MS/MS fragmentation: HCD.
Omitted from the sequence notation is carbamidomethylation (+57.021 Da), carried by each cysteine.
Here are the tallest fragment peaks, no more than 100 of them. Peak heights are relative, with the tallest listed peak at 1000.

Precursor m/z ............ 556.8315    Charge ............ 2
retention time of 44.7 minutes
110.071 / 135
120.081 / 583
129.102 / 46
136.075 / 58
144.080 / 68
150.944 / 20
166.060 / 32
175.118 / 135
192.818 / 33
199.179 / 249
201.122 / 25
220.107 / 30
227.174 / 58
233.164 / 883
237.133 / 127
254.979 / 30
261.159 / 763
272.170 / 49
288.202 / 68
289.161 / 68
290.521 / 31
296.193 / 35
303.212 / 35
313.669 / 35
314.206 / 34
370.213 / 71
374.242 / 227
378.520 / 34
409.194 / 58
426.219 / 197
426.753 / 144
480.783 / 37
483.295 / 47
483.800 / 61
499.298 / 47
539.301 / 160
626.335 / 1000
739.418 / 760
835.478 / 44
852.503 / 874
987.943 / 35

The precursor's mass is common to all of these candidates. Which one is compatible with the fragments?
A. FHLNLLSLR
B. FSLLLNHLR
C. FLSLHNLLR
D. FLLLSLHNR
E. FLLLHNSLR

It's D: FLLLSLHNR.

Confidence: 99%
Fragment annotation: 626.335: y5, 233.164: a2, 852.503: y7, 261.159: b2, 739.418: y6, 120.081: imm(F), 199.179: int(LL-CO), 374.242: b3, 426.219: y3, 539.301: y4, 426.753: y7++, 110.071: imm(H), 175.118: y1, 370.213: y6++, 289.161: y2, 227.174: int(LL), 409.194: y3-NH3, 483.295: y8++, 835.478: y7-NH3, 296.193: int(LLS-H2O), 313.669: y5++, 314.206: int(LLS), 201.122: int(LS)